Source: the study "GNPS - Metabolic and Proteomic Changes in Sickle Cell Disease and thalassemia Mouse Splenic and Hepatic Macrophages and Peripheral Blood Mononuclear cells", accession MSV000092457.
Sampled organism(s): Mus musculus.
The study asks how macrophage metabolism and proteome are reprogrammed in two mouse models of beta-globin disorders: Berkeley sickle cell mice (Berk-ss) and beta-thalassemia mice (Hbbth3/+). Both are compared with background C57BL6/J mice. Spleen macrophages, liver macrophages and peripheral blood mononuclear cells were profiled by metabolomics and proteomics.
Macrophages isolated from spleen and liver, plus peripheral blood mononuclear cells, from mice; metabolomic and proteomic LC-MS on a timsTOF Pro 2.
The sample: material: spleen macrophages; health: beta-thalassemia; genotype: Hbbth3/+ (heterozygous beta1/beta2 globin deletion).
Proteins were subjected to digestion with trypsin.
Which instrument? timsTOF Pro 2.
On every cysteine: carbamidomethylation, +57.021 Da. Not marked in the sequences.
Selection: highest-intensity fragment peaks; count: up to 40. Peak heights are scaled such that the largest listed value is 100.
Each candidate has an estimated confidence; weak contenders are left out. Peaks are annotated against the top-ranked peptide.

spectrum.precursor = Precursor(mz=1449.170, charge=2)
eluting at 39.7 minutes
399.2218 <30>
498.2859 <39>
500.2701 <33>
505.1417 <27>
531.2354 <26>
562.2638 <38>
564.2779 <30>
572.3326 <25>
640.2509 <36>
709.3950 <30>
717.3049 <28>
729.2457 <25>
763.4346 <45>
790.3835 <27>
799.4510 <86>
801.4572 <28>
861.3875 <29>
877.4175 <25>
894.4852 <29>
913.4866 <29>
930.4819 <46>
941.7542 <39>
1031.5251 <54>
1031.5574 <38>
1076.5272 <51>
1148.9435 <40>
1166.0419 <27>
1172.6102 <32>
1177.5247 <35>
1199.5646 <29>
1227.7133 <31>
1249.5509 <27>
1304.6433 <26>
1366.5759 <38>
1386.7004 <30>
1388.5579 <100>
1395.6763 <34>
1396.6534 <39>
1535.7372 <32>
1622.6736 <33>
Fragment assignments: y6 at 790.3835, y7 +S at 877.4175, y10 +QDG at 1177.5247, b4 at 399.2218, b5 +V at 498.2859, b8 +VTT at 799.4510, b9 +M at 930.4819, b10 +T at 1031.5574, b13 +SAD at 1304.6433
Putative peptide: VAVEVVTTMTSADVMWQDGSVECNIR
Confidence in the match: probable
Mods: only the fixed ones | Formula: C121H197N33O43S3 | Monoisotopic mass: 2896.3405 Da | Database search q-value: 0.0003 | Source protein: (E3-independent) E2 ubiquitin-conjugating enzyme UBE2O (Ube2o, Q6ZPJ3) | Location: 539-564 | Organism: Mus musculus | Observed mass: 2896.325 Da | Order not fixed by the main ion series: V1-E4, V6-T8, S11-D13, V14-W16, Q17-G19, V21-R26